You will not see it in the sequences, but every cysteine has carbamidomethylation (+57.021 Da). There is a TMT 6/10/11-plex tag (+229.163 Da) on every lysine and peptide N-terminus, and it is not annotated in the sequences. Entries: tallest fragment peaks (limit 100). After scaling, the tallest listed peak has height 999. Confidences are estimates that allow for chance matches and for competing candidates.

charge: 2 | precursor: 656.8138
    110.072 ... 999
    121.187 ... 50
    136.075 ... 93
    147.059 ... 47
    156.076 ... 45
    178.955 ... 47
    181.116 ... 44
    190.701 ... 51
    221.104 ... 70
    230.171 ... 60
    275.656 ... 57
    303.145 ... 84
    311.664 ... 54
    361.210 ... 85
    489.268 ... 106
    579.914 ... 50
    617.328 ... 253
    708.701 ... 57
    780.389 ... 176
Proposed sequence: MQQYTEHF
Probability: 98%
Modified residues: only the fixed ones | Formula: C56[13C]4H86N13[15N]O17S | Monoisotopic mass: 1311.6121 Da | Bond coverage: 5 of 7 | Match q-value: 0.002 | From protein: Ephrin type-A receptor 2 (EPHA2, P29317) | Position in protein: 918-925 | Organism: Homo sapiens | Measured neutral mass: 1311.613 Da | Peptide ends: one end was not made by the enzyme | Residues whose order the peaks leave open: T5-E6, H7-F8
Labelled peaks: [(303.145, "y2"), (361.210, "b1"), (489.268, "b2"), (617.328, "b3"), (780.389, "b4"), (110.072, "immonium H"), (136.075, "immonium Y"), (230.171, "intact tag")]

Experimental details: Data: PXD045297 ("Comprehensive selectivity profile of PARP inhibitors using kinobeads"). Biological source: Homo sapiens. Digestion of the proteins employed trypsin.